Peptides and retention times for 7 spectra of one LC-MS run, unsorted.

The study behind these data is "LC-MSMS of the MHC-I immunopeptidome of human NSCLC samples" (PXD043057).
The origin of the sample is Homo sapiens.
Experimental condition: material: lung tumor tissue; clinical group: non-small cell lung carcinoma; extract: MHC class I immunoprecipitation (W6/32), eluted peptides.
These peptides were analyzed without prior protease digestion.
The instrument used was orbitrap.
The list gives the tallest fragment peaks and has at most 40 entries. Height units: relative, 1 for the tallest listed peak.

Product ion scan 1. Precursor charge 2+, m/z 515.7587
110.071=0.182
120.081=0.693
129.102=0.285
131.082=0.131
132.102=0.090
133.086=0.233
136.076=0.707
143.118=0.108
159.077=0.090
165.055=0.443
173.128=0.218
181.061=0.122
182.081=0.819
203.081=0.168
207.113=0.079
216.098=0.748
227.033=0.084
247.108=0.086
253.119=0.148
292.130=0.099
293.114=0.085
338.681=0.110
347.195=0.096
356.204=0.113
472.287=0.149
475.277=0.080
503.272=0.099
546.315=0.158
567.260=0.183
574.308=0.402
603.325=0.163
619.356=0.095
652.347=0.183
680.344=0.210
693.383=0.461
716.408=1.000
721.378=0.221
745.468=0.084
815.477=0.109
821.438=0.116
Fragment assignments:
182.08 y1
356.20 b3
503.27 b4
574.31 b5
721.38 b6
292.13 y2-H2O
293.11 y2-NH3
475.28 a4
546.32 a5
693.38 a6
120.08 F immonium
136.08 Y immonium
Hits: {"AQRFAFQY": "99%"}
Recorded at 52.8 min

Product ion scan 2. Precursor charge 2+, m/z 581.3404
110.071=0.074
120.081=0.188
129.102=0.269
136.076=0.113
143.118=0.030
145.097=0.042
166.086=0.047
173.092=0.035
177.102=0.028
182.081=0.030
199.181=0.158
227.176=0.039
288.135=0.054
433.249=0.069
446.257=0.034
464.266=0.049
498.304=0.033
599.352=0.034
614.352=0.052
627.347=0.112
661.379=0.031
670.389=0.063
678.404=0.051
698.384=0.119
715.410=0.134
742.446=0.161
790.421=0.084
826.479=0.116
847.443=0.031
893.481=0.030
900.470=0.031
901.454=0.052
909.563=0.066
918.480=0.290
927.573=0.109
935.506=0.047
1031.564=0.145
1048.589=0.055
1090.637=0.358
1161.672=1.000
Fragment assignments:
678.40 y5
935.51 y7
1048.59 y8
227.18 b2
909.56 b7
661.38 y5-NH3
790.42 y6-NH3
918.48 y7-NH3
1031.56 y8-NH3
199.18 a2
1161.67 prec
136.08 Y immonium
Hits: {"IIQERLRYA": "99%"}
Probably mixed in: RVIEEAKTAF, charge 2, m/z 582.32; its peaks: y1 166.09, b4 498.30, b5 627.35, b6 698.38, b7 826.48
Recorded at 34.6 min

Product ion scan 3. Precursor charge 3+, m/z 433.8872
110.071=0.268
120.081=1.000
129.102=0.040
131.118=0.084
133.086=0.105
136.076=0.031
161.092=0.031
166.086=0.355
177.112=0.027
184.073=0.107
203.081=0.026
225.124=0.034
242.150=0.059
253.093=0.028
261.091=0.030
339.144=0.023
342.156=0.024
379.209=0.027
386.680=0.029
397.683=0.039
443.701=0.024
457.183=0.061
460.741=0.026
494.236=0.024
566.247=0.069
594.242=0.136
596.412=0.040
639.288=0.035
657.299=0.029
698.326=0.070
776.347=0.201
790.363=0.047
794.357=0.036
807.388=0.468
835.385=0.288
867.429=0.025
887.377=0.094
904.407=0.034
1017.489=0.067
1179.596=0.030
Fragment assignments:
166.09 y1
242.15 b2
379.21 b3
494.24 b4
698.33 b6
835.39 b7
225.12 b2-NH3
1017.49 b9-H2O
807.39 a7
253.09 internal HD
342.16 internal FGH
457.18 internal HDFG
110.07 H immonium
120.08 F immonium
Hits: {"LQHDFGHLSVF": "99%"}
Recorded at 60.3 min

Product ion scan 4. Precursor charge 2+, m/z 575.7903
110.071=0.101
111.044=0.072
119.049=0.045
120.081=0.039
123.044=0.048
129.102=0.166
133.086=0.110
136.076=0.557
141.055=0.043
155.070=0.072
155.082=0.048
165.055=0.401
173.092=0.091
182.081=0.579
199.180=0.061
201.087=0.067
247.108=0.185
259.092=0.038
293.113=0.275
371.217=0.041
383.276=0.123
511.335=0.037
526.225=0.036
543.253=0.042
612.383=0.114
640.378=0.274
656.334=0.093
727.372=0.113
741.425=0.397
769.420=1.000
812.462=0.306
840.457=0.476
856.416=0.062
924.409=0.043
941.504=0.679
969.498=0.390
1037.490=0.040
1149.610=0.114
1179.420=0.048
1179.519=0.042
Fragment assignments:
182.08 y1
924.41 y7
1037.49 y8
383.28 b3
511.34 b4
640.38 b5
769.42 b6
840.46 b7
969.50 b8
293.11 y2-H2O
199.18 a2
612.38 a5
741.43 a6
812.46 a7
941.50 a8
173.09 internal EA-CO
201.09 internal EA
259.09 internal EE
543.25 internal RQEE
136.08 Y immonium
Hits: {"ILRQEEAEY": "99%"}
Recorded at 28.7 min

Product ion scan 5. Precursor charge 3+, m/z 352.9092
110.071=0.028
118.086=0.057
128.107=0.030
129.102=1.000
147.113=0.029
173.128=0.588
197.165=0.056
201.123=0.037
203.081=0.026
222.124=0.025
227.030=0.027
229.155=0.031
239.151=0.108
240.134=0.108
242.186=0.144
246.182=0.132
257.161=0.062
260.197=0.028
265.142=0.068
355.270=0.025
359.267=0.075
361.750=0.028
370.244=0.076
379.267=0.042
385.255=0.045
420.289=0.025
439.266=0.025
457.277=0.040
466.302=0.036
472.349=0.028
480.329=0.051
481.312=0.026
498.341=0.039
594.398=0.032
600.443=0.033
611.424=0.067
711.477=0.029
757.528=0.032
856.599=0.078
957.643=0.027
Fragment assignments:
118.09 y1
246.18 y2
359.27 y3
472.35 y4
600.44 y5
856.60 y7
201.12 b2
457.28 b4
229.16 y2-NH3
711.48 y6-NH3
420.29 y7-NH3++
439.27 b4-H2O
173.13 a2
355.27 internal KIL
370.24 internal LKQ
385.26 internal KQK
498.34 internal LKQK
Hits: {"SLKQKILKV": "99%"}
Recorded at 34.2 min

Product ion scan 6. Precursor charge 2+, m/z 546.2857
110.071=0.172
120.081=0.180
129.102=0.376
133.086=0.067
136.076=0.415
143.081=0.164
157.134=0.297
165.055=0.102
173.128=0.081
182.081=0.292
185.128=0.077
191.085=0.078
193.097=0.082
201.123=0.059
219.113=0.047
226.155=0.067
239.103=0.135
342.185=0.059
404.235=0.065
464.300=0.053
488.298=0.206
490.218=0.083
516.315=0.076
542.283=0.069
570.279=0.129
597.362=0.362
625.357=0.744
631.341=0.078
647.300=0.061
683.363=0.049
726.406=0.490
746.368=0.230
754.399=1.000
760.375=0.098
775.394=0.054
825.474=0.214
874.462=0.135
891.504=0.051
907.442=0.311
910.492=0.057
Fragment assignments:
182.08 y1
239.10 y2
760.38 y6
907.44 y7
185.13 b2
488.30 b4
625.36 b5
754.40 b6
910.49 b8
157.13 a2
597.36 a5
726.41 a6
570.28 internal FRHE
110.07 H immonium
120.08 F immonium
136.08 Y immonium
Hits: {"ALFRHEVGY": "99%"}
Recorded at 38.5 min

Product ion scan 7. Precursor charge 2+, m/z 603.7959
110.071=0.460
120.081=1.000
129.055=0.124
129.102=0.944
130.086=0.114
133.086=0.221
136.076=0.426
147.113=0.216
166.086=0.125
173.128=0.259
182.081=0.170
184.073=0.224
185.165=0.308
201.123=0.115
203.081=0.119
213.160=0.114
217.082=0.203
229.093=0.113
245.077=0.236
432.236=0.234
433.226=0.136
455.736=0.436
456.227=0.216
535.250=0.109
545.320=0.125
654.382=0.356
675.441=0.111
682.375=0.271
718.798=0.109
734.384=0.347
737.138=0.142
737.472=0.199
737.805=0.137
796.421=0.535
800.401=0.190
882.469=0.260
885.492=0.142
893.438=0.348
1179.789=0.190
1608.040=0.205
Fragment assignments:
166.09 y1
432.24 b3
545.32 b4
682.38 b5
796.42 b6
455.74 b7++
893.44 b7-NH3
654.38 a5
110.07 H immonium
120.08 F immonium
Hits: {"FQRIHNNMF": "99%"}
Recorded at 44.0 min